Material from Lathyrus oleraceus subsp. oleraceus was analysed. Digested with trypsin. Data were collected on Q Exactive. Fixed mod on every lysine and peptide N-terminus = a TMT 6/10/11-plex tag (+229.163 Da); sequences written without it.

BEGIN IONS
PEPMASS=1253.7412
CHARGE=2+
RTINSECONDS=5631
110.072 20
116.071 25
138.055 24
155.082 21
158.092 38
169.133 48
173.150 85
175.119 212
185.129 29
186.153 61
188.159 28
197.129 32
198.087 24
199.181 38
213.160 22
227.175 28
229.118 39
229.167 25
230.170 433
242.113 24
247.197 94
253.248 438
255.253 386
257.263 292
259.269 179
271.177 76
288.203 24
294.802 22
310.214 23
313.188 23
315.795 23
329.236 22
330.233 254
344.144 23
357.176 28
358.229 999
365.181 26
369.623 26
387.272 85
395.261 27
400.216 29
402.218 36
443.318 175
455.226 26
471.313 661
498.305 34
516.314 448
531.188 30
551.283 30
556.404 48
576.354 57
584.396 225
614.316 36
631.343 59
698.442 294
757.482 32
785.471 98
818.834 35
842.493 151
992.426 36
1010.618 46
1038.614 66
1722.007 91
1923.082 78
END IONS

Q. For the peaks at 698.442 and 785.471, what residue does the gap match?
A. Subtraction gives 87.029, which matches the residue mass of serine (S) (87.032).

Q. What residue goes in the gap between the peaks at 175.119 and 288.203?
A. Peak-to-peak difference 113.084; matches leucine or isoleucine (L/I), residue mass 113.084.

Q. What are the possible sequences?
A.
- QIINSGPVIASQLLLVDEVIR [very high]

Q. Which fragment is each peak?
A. 175.12: y1 | 288.20: y2 | 387.27: y3 | 516.31: y4 | 631.34: y5 | 1722.01: y16 | 1923.08: y18 | 358.23: b1 | 471.31: b2 | 584.40: b3 | 698.44: b4 | 785.47: b5 | 842.49: b6 | 1038.61: b8 | 158.09: y1-NH3 | 271.18: y2-NH3 | 498.31: y4-H2O | 614.32: y5-NH3 | 330.23: a1 | 443.32: a2 | 556.40: a3 | 757.48: a5 | 1010.62: a8 | 155.08: internal GP | 169.13: internal PV-CO | 185.13: internal IA | 197.13: internal PV | 199.18: internal II-CO | 213.16: internal VI | 227.18: internal II | 229.12: internal EV | 242.11: internal SGP | 310.21: internal PVI | 344.14: internal VDE | 400.22: internal IASQ | 230.17: whole tag

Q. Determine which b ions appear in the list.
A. b1, b2, b3, b4, b5, b6 and b8.

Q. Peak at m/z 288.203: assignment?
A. m/z 288.203 represents y2, namely the last 2 residues (IR), charge 1+.